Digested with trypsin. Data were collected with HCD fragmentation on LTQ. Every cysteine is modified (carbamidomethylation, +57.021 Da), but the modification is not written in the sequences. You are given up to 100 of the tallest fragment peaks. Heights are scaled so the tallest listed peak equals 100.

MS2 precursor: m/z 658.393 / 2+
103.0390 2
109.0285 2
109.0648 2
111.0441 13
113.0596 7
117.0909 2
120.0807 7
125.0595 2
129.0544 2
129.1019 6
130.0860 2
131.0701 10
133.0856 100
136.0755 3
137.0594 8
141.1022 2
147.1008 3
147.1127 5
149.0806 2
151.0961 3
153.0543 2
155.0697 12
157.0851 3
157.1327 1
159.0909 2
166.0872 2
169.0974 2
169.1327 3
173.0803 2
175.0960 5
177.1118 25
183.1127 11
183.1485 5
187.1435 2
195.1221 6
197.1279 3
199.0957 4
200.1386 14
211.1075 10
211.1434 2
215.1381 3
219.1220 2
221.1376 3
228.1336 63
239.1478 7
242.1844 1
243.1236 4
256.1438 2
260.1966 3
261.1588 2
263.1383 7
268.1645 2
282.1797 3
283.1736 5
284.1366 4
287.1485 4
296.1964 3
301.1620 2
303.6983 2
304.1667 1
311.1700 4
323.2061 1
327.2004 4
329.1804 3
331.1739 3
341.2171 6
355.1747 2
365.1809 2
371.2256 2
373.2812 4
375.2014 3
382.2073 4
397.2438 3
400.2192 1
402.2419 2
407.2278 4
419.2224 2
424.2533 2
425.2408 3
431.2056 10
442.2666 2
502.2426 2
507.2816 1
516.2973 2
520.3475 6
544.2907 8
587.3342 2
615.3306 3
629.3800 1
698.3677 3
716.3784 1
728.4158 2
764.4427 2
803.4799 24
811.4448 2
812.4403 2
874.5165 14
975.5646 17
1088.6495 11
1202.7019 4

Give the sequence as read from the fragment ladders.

The neutral mass is 1314.771 Da for the 2+ precursor at m/z 658.393.

The y ions, taken from the C-terminus, build up from water plus a proton (19.018):
y1 147.1127: +128.0949 = K
y2 260.1966: +113.0839 = L/I
y3 373.2812: +113.0846 = L/I
y4 520.3475: +147.0663 = F
y6 803.4799: +283.1324 = a mass that would fit P + W
y7 874.5165: +71.0366 = A
y8 975.5646: +101.0481 = T
y9 1088.6495: +113.0849 = L/I
y10 1202.7019: +114.0524 = N
The gap from the last y ion to the whole peptide (MH+) is 113.08, which corresponds to L/I

Beginning at a proton (1.007), read the b ions from the N-terminus:
b2 228.1336: +227.1263 = a mass that would fit A + R, or L/I + N, or Q + V
b3 341.2171: +113.0835 = L/I
b4 442.2666: +101.0495 = T

Putting the steps together: LNLTA(283.1324 Da)FLLK. This is not a full sequence. Any L could be I.

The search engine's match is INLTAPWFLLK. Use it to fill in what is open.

283.1324 Da is PW, whose residues add up to 283.132.
The whole peptide comes to 1314.770 Da, against 1314.771 measured.

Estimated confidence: 99%
Peak assignments: 120.08 imm(F), 129.10 y1-H2O, 130.09 y1-NH3, 147.11 y1, 159.09 imm(W), 200.14 a2, 211.11 b2-NH3, 228.13 b2, 242.18 y2-H2O, 260.20 y2, 311.17 int. NLT-H2O, 323.21 b3-H2O, 329.18 int. NLT, 341.22 b3, 355.17 int. APW, 373.28 y3, 400.22 int. NLTA, 402.24 y6²⁺, 424.25 b4-H2O, 425.24 b4-NH3, 431.21 int. PWF, 442.27 b4, 502.24 int. APWF, 520.35 y4, 544.29 int. PWFL, 803.48 y6, 874.52 y7, 975.56 y8, 1088.65 y9, 1202.70 y10